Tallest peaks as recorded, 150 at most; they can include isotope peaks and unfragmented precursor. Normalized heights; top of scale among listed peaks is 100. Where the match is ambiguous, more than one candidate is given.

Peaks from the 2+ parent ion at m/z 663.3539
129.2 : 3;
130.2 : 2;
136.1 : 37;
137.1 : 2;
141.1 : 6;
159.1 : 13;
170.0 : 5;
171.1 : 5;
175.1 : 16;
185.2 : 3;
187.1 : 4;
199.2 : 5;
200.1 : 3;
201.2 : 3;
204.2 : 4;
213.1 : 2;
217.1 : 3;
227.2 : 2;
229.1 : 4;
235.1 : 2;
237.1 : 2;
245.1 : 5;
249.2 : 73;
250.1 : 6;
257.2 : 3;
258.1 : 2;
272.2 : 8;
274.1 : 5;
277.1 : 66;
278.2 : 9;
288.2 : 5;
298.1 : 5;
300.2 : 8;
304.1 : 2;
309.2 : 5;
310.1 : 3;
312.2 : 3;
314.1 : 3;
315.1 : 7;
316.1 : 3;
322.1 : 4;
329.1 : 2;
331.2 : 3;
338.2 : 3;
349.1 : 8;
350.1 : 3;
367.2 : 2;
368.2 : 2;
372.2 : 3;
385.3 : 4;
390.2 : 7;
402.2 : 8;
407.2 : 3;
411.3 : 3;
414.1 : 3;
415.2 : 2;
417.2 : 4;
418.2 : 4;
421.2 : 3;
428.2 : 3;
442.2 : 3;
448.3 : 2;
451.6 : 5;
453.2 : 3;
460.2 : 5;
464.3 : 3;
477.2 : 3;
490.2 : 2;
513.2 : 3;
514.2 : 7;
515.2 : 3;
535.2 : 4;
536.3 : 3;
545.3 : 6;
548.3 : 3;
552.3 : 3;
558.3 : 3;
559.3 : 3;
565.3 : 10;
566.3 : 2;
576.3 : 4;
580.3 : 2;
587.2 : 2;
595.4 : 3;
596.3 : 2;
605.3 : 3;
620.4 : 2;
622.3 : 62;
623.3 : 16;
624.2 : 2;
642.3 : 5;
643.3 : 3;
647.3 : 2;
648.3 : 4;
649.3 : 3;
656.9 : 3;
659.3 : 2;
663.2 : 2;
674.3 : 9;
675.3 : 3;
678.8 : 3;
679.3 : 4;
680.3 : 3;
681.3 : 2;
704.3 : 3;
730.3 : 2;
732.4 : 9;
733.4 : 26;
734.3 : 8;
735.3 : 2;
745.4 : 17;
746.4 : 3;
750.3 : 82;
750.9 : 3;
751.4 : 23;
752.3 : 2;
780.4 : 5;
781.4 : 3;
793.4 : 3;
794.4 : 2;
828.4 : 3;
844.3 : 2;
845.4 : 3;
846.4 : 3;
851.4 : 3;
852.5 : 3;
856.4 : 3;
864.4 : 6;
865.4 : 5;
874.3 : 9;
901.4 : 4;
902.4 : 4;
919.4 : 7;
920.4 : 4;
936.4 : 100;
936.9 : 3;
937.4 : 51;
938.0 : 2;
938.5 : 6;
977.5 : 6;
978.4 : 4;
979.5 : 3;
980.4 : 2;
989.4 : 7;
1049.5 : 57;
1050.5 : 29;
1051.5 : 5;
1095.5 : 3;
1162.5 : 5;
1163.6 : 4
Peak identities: 936.4 y7, 750.3 y6, 249.2 a2, 277.1 b2, 622.3 y5, 1049.5 y8, 1050.5 y8 isotope, 733.4 a6 or y6-NH3, 175.1 y1, 623.3 y5 isotope, 159.1 imm W, 565.3 y4, 732.4 y6-H2O, 402.2 y3, 919.4 y7-NH3, 390.2 b3, 274.1 y2, 576.3 b4, 920.4 y7-NH3 isotope, 372.2 b3-H2O, 605.3 y5-NH3, 257.2 y2-NH3, 558.3 b4-H2O, 704.3 b5, 566.3 y4 isotope
Interpretation: YLIWQGYQVR [0.99]
Precursor error: +0.3 ppm
Bonds covered: 8 of 9
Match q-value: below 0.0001
Source protein: Cysteine--tRNA ligase (cysS, Q10XJ9)
Location: 54-63
Species: Trichodesmium erythraeum
Neutral mass: 1324.693 Da
Order not fixed by the main ion series: Y1-L2

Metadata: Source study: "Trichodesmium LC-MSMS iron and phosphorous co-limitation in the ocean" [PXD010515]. The sample was taken from Trichodesmium erythraeum IMS101. Conditions of this sample: strain: IMS101. The proteins were cleaved with trypsin. Measured on Orbitrap Fusion. Fragment masses are of low resolution, good to about 0.5 m/z.